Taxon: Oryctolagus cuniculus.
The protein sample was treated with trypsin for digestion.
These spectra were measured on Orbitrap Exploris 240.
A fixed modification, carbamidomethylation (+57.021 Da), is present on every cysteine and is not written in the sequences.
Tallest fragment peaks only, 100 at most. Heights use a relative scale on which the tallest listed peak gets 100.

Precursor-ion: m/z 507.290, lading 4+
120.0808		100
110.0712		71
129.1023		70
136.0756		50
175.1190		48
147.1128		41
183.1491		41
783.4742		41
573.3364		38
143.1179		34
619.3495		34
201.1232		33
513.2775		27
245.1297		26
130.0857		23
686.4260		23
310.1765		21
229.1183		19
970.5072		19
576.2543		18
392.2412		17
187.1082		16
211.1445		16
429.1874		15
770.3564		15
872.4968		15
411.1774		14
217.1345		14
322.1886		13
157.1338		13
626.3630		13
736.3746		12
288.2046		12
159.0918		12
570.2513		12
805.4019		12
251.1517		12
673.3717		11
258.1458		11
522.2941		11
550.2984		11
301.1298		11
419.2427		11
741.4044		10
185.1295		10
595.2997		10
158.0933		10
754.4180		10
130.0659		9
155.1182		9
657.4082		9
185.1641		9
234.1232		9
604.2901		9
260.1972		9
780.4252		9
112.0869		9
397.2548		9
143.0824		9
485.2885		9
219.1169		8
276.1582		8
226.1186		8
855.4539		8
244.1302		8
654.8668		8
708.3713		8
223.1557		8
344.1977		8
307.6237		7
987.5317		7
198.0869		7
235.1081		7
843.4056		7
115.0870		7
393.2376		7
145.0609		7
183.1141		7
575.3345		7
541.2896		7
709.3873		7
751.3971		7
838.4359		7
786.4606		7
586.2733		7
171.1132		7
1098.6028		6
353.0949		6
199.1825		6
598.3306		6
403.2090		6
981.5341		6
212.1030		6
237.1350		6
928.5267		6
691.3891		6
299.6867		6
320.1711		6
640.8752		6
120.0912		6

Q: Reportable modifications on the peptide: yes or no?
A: Nope.

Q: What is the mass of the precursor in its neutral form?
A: 2025.131 Da = 4 × (m/z − 1.00728).

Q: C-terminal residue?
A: Lysine, i.e. K.

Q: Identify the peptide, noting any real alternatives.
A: LRNELQTDKPIVPFVEK
Estimated confidence: very strong

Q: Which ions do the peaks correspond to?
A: [(120.0808, "immonium F"), (129.1023, "y1-H2O"), (147.1128, "y1"), (619.3495, "y5"), (513.2775, "b4"), (130.0857, "y1-NH3"), (310.1765, "y5^2"), (970.5072, "b8"), (626.3630, "b5"), (258.1458, "y2-H2O"), (522.2941, "y4"), (754.4180, "b6"), (130.0659, "y2-NH3^2"), (112.0869, "immonium R-NH3"), (276.1582, "y2"), (855.4539, "b7"), (654.8668, "b11^2"), (344.1977, "internal-VPF"), (541.2896, "b9-NH3^2"), (838.4359, "b7-NH3"), (1098.6028, "b9"), (598.3306, "b10^2")]

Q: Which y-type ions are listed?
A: y1, y2, y4 and y5.

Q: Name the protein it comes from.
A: Sugar phosphate phosphatase (ARMT1, G1SHQ9), residues 65 to 81.

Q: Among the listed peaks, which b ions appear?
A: b4, b5, b6, b7, b8, b9, b10 and b11.

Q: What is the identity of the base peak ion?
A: Identity of m/z 120.0808: immonium F - the immonium ion of phenylalanine.